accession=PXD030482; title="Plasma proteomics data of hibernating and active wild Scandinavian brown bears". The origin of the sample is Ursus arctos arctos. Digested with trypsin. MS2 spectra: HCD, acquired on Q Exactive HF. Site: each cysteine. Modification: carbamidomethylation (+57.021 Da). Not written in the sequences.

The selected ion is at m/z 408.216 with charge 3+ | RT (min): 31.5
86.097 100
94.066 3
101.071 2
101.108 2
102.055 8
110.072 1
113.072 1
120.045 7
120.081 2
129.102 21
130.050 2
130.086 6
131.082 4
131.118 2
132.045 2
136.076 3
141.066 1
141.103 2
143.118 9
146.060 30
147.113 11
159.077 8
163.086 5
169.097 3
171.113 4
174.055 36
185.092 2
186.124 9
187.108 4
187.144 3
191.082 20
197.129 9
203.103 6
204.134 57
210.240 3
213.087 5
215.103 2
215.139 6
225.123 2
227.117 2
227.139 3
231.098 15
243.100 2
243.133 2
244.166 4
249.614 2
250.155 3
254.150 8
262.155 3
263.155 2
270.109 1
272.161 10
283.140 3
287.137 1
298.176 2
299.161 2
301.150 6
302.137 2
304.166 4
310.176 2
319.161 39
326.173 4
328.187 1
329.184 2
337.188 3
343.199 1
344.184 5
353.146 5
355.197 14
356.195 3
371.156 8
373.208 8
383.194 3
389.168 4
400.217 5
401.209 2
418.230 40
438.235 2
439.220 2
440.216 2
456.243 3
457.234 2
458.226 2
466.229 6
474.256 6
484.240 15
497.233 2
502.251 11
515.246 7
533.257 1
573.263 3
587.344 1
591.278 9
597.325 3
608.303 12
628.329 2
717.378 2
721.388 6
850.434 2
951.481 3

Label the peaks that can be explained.
y1 +K (147.113), y2 +G (204.134), y3 +D (319.161), y4 +V (418.230), y5 +W(kyn) (608.303), y6 +L (721.388), y7 +E (850.434), y8 +T (951.481), b2 +TG (159.077), b3 +I (272.161), b4 +T (373.208), b5 +E (502.251), y1-18 (129.102), y1-17 (130.086), y2-18 (186.124), y2-17 (187.108), y3-18 (301.150), y3-17 (302.137), y4-18 (400.217), y5-17 (591.278), b2-18 (141.066), b3-18 (254.150), b4-18 (355.197), b5-18 (484.240), b6-18 (597.325), a2 (131.082), a3 (244.166), a5 (474.256), internal-GI-28 (143.118), internal-GI (171.113), internal-IT-28 (187.144), internal-IT-18 (197.129), internal-TE-28 (203.103), internal-TE-18 (213.087), internal-VD (215.103), internal-IT (215.139), internal-EL-18 (225.123), internal-TE (231.098), internal-EL (243.133), internal-LW(kyn) (304.166), internal-ITE-18 (326.173), internal-ITE (344.184), L/I immonium (86.097), K immonium (101.108), E immonium (102.055)

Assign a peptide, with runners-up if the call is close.
TGITELW(kyn)VDGK (fairly high)